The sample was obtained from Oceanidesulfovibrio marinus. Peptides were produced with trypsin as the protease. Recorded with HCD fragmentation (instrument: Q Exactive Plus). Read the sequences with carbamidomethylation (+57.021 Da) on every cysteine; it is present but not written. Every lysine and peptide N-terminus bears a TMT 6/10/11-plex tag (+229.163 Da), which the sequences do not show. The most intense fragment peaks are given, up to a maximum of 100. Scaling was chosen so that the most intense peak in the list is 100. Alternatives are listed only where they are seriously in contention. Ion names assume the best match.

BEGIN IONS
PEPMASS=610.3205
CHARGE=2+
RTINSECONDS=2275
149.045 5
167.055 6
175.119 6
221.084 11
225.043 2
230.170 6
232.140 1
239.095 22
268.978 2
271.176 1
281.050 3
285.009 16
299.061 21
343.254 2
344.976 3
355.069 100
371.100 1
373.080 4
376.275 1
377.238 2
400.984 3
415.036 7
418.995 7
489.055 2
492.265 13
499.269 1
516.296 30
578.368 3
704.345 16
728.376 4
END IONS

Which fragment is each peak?
175.12 y1 +R, 516.30 y4 +PML, 728.38 y6 +PD, 377.24 b1 +F, 492.27 b2 +D, 704.35 b4 +PD, 271.18 y2-NH3, 499.27 y4-NH3, 230.17 intact tag

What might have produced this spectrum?
FDPDPMLR (confidence 99%)